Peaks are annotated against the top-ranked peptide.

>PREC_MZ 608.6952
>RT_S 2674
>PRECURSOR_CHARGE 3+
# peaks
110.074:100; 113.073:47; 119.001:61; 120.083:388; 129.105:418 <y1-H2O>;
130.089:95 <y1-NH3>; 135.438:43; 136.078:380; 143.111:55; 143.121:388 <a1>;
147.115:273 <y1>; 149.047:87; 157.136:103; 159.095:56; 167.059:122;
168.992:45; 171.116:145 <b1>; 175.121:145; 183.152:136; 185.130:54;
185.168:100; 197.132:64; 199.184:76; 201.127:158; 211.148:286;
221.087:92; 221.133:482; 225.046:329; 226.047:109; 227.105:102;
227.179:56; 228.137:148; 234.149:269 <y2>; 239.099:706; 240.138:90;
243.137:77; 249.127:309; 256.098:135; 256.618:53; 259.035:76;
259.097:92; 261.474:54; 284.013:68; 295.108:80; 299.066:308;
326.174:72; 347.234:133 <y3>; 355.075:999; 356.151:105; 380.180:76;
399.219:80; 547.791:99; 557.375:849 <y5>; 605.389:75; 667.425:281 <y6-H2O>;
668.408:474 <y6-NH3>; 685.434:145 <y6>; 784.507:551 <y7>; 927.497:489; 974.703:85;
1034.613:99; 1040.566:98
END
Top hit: (ac)-KKKELEEIVQPIISK - 0.90
Formula: C83H146N20O25
Taxon: Homo sapiens
Measured neutral mass: 1823.064 Da

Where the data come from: Taxonomy: Homo sapiens. Fragmentation technique: HCD.